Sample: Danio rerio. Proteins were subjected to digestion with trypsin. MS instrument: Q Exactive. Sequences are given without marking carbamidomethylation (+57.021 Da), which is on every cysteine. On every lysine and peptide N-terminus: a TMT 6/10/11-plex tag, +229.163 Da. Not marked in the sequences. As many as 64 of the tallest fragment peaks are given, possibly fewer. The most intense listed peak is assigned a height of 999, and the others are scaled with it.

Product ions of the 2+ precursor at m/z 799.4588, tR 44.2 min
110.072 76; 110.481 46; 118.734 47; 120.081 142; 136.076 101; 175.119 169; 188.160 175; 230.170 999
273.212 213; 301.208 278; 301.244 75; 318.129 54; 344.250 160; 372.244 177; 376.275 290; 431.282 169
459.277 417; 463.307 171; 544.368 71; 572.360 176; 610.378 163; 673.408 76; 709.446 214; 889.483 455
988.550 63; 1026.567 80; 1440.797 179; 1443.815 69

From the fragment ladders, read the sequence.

The precursor has m/z 799.4588 and charge 2+, which gives a neutral mass of 1596.903 Da.

Take water plus a proton (19.018) as the start and read the y series from the C-terminus:
y1 376.275: +357.257 = K(+229.16)
y2 463.307: +87.032 = S
y3 610.378: +147.071 = F
y4 709.446: +99.068 = V
y? 1026.567: +317.121 = a gap, perhaps M + W
MH+ - last y ion: 571.34 = a gap, perhaps R + W, after taking off the terminal +229.16

b ions read from the N-terminal end; the starting point is a proton (1.007):
b1 301.208: +300.201 = A with the terminal +229.16
b2 372.244: +71.036 = A
b3 459.277: +87.033 = S
b4 572.360: +113.083 = L/I
b5 673.408: +101.048 = T
b7 889.483: +216.075 = a gap, perhaps D + T, or E + S
b8 988.550: +99.067 = V
Between the last b ion and the whole peptide (MH+ - H2O): 591.35 = a gap, not read here

Reading, N- to C-terminus: AASLT<gap 216.075>VFSK (unresolved stretches are given as masses). Each L may be isoleucine.

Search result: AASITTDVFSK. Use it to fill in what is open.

The gap of 216.075 is TD, calculated 216.075.
Its calculated mass is 1596.913 Da, and the precursor gives 1596.903.

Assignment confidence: confident
Interpreted peaks:
| m/z | ion |
|---|---|
| 120.081 | imm(F) |
| 230.170 | intact tag |
| 273.212 | a1 |
| 301.208 | b1 |
| 318.129 | int TTD |
| 344.250 | a2 |
| 372.244 | b2 |
| 376.275 | y1 |
| 431.282 | a3 |
| 459.277 | b3 |
| 463.307 | y2 |
| 544.368 | a4 |
| 572.360 | b4 |
| 610.378 | y3 |
| 673.408 | b5 |
| 709.446 | y4 |
| 889.483 | b7 |
| 988.550 | b8 |
| 1026.567 | y7 |